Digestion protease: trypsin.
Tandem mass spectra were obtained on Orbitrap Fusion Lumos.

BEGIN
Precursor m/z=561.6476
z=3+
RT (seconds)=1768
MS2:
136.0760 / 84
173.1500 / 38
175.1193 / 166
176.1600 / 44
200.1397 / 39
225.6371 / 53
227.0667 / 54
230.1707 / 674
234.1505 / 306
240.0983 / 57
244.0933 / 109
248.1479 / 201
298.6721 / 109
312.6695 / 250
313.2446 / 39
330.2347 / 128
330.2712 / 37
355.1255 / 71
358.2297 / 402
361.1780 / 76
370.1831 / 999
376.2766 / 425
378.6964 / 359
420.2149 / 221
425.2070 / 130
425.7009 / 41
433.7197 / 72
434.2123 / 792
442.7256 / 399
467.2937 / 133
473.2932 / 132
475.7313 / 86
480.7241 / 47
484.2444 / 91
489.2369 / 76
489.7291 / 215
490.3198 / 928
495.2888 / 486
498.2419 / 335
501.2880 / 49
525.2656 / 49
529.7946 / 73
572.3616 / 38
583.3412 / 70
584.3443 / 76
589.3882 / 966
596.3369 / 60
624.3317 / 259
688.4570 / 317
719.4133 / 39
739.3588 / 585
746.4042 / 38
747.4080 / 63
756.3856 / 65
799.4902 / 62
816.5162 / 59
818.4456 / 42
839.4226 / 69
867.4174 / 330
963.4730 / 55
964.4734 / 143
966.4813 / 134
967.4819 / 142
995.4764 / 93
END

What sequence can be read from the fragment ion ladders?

The precursor's neutral mass is 1681.921 Da, given m/z 561.6476 and charge 3+.

y series, reading in from the C-terminus, initial value water plus a proton (19.018):
y1 376.2766: +357.2588 = K(+229.16)
y2 490.3198: +114.0432 = N
y3 589.3882: +99.0684 = V
y4 688.4570: +99.0688 = V
y5 816.5162: +128.0592 = Q
The gap from the last y ion to the whole peptide (MH+) is 866.41, which corresponds to residues not identified by this step

Start at 1.007 (a proton) and follow the b series from the N-terminus:
b1 358.2297: +357.2224 = Q with the terminal +229.16
b2 495.2888: +137.0591 = H
b3 624.3317: +129.0429 = E
b4 739.3588: +115.0271 = D
b5 867.4174: +128.0586 = Q
b6 995.4764: +128.0590 = Q

The match is [+229.1629]-QHEDQQVVNK[+229.1629] (calculated mass 1681.915 Da).

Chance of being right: 99%
Explained peaks:
* 376.2766 = y1+
* 490.3198 = y2+
* 589.3882 = y3+
* 688.4570 = y4+
* 816.5162 = y5+
* 358.2297 = b1+
* 495.2888 = b2+
* 248.1479 = b2++
* 624.3317 = b3+
* 312.6695 = b3++
* 739.3588 = b4+
* 370.1831 = b4++
* 867.4174 = b5+
* 434.2123 = b5++
* 995.4764 = b6+
* 498.2419 = b6++
* 473.2932 = y2-NH3+
* 572.3616 = y3-NH3+
* 799.4902 = y5-NH3+
* 361.1780 = b4-H2O++
* 425.2070 = b5-H2O++
* 425.7009 = b5-NH3++
* 489.2369 = b6-H2O++
* 489.7291 = b6-NH3++
* 330.2347 = a1+
* 467.2937 = a2+
* 596.3369 = a3+
* 839.4226 = a5+
* 967.4819 = a6+
* 244.0933 = int. DQ
* 230.1707 = cleaved tag